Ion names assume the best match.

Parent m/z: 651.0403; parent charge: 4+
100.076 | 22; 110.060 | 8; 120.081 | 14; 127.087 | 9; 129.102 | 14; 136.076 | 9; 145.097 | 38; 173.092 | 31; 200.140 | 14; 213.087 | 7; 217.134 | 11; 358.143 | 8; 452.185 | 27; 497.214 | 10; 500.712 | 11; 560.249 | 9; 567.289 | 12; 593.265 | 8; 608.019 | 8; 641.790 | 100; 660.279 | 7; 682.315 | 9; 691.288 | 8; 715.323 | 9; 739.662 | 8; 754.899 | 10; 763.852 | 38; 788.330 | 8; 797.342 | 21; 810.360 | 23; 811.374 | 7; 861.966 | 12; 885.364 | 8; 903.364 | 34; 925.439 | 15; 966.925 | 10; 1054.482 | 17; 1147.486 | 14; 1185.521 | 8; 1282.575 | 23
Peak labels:
y4+	567.289
y5+	682.315
y6+	797.342
y7+	925.439
y8+	1054.482
y9+	1185.521
y9++	593.265
y10+	1282.575
y10++	641.790
y11++	715.323
y12++	763.852
y15++	966.925
y17+++	739.662
y19+++	810.360
y19++++	608.019
b2+	173.092
a2+	145.097
PD internal	213.087
PME internal	358.143
PDFH internal	497.214
PDFHY internal	660.279
imm. F	120.081
imm. Y	136.076
Candidate: ATPDFHYQDPFPMEKDDTQYR
Confidence: very strong, 99%
Modifications: none | Monoisotopic mass: 2600.1278 Da | Mass error: +1.6 ppm | Share of listed intensity explained: 66% | Backbone bonds with an ion: 12 of 20 | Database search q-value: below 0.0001 | Organism: Akkermansia muciniphila | Precursor neutral mass: 2600.132 Da | Order not fixed by the main ion series: A1-T2, P3-D4, F5-H6, Y7-D9, T18-R21

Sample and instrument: Sample origin: Akkermansia muciniphila ATCC BAA-835. Sample conditions: strain: MucT (ATCC BAA-835); material: cells; medium: basal medium; treatment: vehicle control; time: 21 h. Digestion enzyme: trypsin. Fragmentation by HCD; spectra measured on Orbitrap Exploris 480.